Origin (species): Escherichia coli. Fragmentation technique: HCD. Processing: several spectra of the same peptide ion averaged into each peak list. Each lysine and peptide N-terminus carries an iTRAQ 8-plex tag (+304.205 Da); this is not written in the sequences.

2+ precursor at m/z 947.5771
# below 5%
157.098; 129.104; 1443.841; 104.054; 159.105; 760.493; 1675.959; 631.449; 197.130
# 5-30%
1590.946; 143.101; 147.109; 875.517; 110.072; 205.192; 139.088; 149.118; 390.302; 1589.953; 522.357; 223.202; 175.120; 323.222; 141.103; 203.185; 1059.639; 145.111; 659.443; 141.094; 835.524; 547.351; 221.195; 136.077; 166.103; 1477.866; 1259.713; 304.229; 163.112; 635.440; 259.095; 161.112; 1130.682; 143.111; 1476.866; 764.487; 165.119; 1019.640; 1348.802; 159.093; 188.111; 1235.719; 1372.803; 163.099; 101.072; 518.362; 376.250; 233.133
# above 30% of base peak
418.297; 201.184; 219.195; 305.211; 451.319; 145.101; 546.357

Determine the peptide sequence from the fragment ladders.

In neutral form, the 2+ precursor at m/z 947.5771 has a mass of 1893.140 Da.

y series, read from the C-terminus, beginning at water plus a proton (19.018):
y1 451.319: +432.301 = K(+304.21)
y2 522.357: +71.038 = A
y3 635.440: +113.083 = L/I
y4 764.487: +129.047 = E
y5 835.524: +71.037 = A
y7 1019.640: +184.116 = a gap that fits A + L/I (order open)
y9 1235.719: +216.079 = a gap that fits C + L/I, or D + T, or E + S (order open)
y10 1348.802: +113.083 = L/I
y11 1476.866: +128.064 = Q
From the last y ion to the intact peptide (MH+): 417.28 = L/I with the terminal +304.21

b ions in order from the N-terminus, measured from a proton (1.007):
b1 418.297: +417.290 = L/I with the terminal +304.21
b2 546.357: +128.060 = Q
b3 659.443: +113.086 = L/I
b4 760.493: +101.050 = T
b5 875.517: +115.024 = D
b7 1059.639: +184.122 = a gap that fits A + L/I (order open)
b8 1130.682: +71.043 = A
b9 1259.713: +129.031 = E
b10 1372.803: +113.090 = L/I
b11 1443.841: +71.038 = A
Remaining mass between the last b ion and MH+ - H2O: 432.30 = K(+304.21)

These singly charged ions give only part of the sequence: LQLTD{184.122}AELAK. Each L may be isoleucine.

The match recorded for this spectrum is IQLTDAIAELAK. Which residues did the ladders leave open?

184.122 = AI (calculated 184.121)
The peptide's calculated mass is 1893.140 Da.

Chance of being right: 99%
Fragment assignments: 101.072 is imm(Q) | 305.211 is cleaved tag | 390.302 is a1 | 418.297 is b1 | 451.319 is y1 | 518.362 is a2 | 522.357 is y2 | 546.357 is b2 | 631.449 is a3 | 635.440 is y3 | 659.443 is b3 | 760.493 is b4 | 764.487 is y4 | 835.524 is y5 | 875.517 is b5 | 1019.640 is y7 | 1059.639 is b7 | 1130.682 is b8 | 1235.719 is y9 | 1259.713 is b9 | 1348.802 is y10 | 1372.803 is b10 | 1443.841 is b11 | 1476.866 is y11 | 1477.866 is y11 isotope